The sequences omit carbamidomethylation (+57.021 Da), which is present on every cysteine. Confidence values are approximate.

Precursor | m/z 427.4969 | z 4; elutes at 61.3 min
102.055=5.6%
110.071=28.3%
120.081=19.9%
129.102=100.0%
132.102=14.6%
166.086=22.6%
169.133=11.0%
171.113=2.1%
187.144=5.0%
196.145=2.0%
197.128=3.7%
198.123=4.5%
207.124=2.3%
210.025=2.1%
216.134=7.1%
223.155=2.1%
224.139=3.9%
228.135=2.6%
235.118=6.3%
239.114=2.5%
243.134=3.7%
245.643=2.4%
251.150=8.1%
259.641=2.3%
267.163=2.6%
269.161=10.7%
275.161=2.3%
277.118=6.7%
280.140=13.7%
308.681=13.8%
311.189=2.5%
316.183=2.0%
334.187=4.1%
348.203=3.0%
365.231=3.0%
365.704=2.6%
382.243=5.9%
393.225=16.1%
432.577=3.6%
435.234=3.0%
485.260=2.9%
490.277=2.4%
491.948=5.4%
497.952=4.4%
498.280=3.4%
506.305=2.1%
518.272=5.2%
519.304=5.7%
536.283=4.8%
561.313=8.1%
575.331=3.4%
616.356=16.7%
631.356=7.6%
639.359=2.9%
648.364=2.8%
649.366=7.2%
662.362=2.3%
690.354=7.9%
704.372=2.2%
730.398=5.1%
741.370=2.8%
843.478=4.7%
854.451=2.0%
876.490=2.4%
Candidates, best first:
1) SKPVHTTILNPHIHL (prob. 99%)
Modifications: none; Molecular formula: C78H127N23O20; Explained intensity: 36%; Bonds covered: 10 of 14; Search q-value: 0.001; Protein's organism: Homo sapiens; Observed mass: 1705.958 Da; Termini: one end was not made by the enzyme; Order not fixed by the main ion series: S1-K2, P3-V4, T6-I8
Ion assignments: 110.071 [immonium H] | 132.102 [y1] | 198.123 [b2-H2O] | 216.134 [b2] | 251.150 [y2-H2O] | 269.161 [y2] | 275.161 [b5++] | 308.681 [y5++] | 334.187 [int PVH] | 348.203 [int PHI] | 365.704 [y6++] | 382.243 [y3] | 432.577 [y11+++] | 435.234 [int PVHT] | 485.260 [int PHIH] | 497.952 [y13+++] | 519.304 [y4] | 536.283 [int PVHTT] | 616.356 [y5] | 639.359 [y11-H2O++] | 648.364 [y11++] | 649.366 [int PVHTTI] | 730.398 [y6] | 843.478 [y7]

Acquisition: The origin of the sample is Homo sapiens. The sample: material: prefrontal cortex, sarkosyl-insoluble filament extract; clinical group: FTLD-TDP type C; extract: sarkosyl-insoluble, chymotrypsin digest; fraction: 1. Digestion enzyme: chymotrypsin. Acquired on Q Exactive Plus with HCD.